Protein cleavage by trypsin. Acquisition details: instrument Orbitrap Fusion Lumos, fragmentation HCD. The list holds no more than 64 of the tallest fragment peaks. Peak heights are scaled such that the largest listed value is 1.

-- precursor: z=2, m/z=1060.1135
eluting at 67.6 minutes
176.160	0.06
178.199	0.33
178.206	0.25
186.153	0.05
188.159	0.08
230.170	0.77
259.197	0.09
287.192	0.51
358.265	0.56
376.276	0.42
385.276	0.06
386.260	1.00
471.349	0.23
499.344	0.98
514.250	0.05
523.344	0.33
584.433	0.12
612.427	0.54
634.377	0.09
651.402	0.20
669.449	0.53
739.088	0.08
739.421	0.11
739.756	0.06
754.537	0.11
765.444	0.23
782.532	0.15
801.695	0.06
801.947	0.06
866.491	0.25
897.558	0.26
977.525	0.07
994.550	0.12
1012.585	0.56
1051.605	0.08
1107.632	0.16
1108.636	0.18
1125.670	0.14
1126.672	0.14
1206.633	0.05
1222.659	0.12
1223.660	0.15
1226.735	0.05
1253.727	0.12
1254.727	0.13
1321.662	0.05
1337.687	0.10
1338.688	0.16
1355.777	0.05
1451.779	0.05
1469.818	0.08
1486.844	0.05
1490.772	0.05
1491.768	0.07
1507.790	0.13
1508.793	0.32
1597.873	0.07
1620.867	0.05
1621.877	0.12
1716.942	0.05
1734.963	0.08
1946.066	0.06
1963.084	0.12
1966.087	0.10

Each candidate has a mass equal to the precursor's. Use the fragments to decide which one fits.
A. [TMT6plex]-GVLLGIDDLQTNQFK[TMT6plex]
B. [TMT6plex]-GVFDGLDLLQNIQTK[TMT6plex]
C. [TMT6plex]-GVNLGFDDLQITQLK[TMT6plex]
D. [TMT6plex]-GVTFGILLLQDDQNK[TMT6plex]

It is A, [TMT6plex]-GVLLGIDDLQTNQFK[TMT6plex]. Count the b and y ions that match: 21 for A, 3 for B, 3 for C and 4 for D.

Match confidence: 0.99
Peak identities: 386.260 -> b2+, 499.344 -> b3+, 230.170 -> cleaved tag, 1012.585 -> b8+, 358.265 -> a2+, 612.427 -> b4+, 669.449 -> b5+, 287.192 -> b1+, 376.276 -> y1+, 523.344 -> y2+, 897.558 -> b7+, 866.491 -> y5+, 471.349 -> a3+, 765.444 -> y4+, 651.402 -> y3+, 1108.636 -> y7+ isotope, 1338.688 -> y9+ isotope, 1107.632 -> y7+, 782.532 -> b6+, 1223.660 -> y8+ isotope, 1126.672 -> b9+ isotope, 1125.670 -> b9+, 1254.727 -> b10+ isotope, 1507.790 -> y11+, 584.433 -> a4+, 1253.727 -> b10+, 994.550 -> y6+, 1222.659 -> y8+, 754.537 -> a6+, 1337.687 -> y9+, 259.197 -> a1+, 634.377 -> y3-NH3+, 1051.605 -> prec-NH3++, 977.525 -> y6-NH3+, 1491.768 -> y11-NH3+ isotope, 1451.779 -> b12-NH3+, 1716.942 -> y13-NH3+, 1620.867 -> y12+, 1490.772 -> y11-NH3+